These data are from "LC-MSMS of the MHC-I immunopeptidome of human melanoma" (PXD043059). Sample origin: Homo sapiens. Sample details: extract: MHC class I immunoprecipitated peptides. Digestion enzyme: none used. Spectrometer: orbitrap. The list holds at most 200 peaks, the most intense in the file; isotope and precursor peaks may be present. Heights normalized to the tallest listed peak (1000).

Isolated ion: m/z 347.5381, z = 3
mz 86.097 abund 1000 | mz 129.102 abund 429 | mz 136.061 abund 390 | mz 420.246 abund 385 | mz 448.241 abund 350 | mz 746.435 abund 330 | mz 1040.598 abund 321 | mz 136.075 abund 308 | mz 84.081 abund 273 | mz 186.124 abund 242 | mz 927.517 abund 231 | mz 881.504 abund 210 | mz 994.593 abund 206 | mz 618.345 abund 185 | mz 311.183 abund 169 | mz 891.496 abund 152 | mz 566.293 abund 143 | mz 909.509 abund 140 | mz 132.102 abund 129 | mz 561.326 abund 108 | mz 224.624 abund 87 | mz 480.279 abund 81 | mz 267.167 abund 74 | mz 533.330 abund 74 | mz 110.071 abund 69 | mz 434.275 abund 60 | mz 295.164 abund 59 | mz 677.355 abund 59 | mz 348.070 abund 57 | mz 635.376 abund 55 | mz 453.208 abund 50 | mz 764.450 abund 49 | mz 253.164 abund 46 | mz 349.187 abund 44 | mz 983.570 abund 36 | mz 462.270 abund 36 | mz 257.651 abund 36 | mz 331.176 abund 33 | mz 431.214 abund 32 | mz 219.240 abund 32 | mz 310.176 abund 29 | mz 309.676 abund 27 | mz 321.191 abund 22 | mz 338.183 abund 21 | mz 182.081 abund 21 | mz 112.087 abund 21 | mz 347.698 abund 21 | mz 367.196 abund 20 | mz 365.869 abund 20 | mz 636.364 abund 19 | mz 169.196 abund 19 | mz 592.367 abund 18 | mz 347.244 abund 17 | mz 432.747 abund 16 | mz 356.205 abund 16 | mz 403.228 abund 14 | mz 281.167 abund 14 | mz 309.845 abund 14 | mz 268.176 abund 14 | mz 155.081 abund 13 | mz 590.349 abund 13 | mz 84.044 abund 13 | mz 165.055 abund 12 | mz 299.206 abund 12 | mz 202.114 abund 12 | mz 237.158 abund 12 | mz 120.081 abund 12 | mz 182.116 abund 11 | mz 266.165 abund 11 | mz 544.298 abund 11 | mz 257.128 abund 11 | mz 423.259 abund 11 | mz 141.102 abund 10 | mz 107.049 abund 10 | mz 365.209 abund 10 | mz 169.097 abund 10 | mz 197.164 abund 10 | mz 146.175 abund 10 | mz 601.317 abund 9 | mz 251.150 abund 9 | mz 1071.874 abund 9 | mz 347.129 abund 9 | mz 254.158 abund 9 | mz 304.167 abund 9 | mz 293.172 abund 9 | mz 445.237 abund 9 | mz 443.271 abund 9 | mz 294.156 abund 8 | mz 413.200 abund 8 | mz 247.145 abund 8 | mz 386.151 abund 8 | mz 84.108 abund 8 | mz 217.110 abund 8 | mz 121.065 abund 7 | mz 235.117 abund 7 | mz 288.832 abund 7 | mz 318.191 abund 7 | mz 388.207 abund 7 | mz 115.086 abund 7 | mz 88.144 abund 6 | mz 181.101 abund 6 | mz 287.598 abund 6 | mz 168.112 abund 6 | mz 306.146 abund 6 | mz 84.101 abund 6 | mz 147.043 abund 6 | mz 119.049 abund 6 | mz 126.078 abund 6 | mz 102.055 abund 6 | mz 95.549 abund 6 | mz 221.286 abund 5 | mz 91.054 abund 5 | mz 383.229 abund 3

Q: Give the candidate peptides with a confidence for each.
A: GPRHIGKYL (near certain)

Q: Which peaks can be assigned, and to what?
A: 86.097: imm. L/I; 420.246: a4; 448.241: b4; 746.435: b7; 1040.598: prec; 136.075: imm. Y; 84.081: imm. K-17; 186.124: internal-GK; 881.504: a8; 618.345: b6; 311.183: b3; 891.496: b8-18; 909.509: b8; 132.102: y1; 561.326: b5; 224.624: b4(2+); 480.279: y4; 533.330: a5; 110.071: imm. H; 295.164: y2; 349.187: internal-GKY; 983.570: y8; 462.270: y4-18; 431.214: b4-17; 309.676: b6(2+); 112.087: imm. R-17; 281.167: b5(2+); 155.081: b2; 590.349: a6; 299.206: internal-IGK; 544.298: b5-17; 423.259: y3; 365.209: b7-17(2+); 601.317: b6-17; 251.150: internal-HI; 254.158: internal-PR; 293.172: b3-18; 294.156: b3-17